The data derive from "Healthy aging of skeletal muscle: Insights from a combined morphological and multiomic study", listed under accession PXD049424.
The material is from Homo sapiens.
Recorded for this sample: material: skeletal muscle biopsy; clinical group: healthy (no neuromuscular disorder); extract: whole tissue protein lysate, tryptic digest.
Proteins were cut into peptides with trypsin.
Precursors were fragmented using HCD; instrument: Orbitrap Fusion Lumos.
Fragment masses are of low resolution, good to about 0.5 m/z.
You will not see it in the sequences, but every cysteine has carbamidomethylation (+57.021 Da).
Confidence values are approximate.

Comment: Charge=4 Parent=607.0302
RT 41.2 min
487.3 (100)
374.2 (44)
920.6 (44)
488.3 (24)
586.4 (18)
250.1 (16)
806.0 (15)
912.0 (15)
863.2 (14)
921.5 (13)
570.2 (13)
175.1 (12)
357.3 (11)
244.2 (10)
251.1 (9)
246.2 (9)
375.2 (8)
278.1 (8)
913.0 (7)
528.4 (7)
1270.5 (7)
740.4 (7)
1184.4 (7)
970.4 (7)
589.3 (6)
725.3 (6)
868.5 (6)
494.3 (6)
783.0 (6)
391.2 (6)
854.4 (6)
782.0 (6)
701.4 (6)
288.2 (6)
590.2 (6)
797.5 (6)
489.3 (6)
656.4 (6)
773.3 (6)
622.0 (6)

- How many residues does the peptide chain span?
  19 residues long.

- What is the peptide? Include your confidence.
  NYLHQWMCHPDQNDVIQAR (0.99)

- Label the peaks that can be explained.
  [(487.3, "y4"), (374.2, "y3"), (920.6, "b14²⁺"), (488.3, "y4+i"), (586.4, "y5"), (250.1, "a2"), (806.0, "b12²⁺"), (863.2, "b13²⁺"), (175.1, "y1"), (357.3, "y3-NH3"), (244.2, "y4²⁺"), (246.2, "y2"), (375.2, "y3+i"), (278.1, "b2"), (528.4, "b4"), (1270.5, "b9"), (391.2, "b3"), (701.4, "y6"), (656.4, "b5")]